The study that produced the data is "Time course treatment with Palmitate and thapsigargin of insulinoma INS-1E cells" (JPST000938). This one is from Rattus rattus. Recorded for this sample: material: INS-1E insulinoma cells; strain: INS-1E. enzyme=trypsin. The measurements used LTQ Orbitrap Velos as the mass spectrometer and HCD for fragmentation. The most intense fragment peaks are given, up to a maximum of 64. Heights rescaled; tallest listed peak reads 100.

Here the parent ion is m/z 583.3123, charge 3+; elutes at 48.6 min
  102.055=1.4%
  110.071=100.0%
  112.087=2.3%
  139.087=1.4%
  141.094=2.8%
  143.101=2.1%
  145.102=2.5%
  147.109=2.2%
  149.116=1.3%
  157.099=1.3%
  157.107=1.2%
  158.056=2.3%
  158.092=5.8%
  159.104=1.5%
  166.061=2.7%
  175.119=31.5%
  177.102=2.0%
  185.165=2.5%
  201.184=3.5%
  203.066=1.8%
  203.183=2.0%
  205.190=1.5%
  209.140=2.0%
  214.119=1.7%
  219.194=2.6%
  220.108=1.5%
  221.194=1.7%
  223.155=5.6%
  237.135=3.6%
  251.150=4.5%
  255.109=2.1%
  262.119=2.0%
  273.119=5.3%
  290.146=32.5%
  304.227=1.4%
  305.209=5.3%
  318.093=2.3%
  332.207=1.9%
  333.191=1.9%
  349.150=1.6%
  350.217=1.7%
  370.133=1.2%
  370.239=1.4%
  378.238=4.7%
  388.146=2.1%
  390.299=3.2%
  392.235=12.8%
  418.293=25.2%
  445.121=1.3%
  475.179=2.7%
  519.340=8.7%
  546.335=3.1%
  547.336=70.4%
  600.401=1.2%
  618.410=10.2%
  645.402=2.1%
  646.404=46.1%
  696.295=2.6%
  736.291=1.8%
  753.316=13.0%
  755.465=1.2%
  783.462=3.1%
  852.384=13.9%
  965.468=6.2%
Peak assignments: 175.12: y1+ +R, 290.15: y2+ +D, 696.30: y6+, 753.32: y7+ +G, 852.38: y8+ +V, 965.47: y9+ +L, 418.29: b1+ +(itraq8)-L, 547.34: b2+ +E, 646.40: b3+ +V, 783.46: b4+ +H, 392.24: b4++, 157.11: y1-H2O+, 158.09: y1-NH3+, 273.12: y2-NH3+, 388.15: y3-NH3+, 475.18: y4-NH3+, 736.29: y7-NH3+, 390.30: a1+, 519.34: a2+, 618.41: a3+, 755.47: a4+, 157.10: int. VG, 203.07: int. SD, 209.14: int. VH-CO, 214.12: int. VGG, 223.16: int. HL-CO, 237.14: int. VH, 251.15: int. HL, 262.12: int. GGF, 318.09: int. SDD, 349.15: int. GGFS, 350.22: int. VHL, 102.06: imm. E, 110.07: imm. H, 112.09: imm. R-NH3, 305.21: whole tag
Shortlist:
1. (itraq8)-LEVHLVGGFSDDR (prob. 99%)
Modified residues: an iTRAQ 8-plex tag on the N-terminus
Elemental formula: C70[13C]7H122N21[15N]O24
Cleavages seen: 9 of 12
Source protein: N-terminal asparagine amidase (Ntan1, A0ABK0L785)
Residues whose order the peaks leave open: G8-D11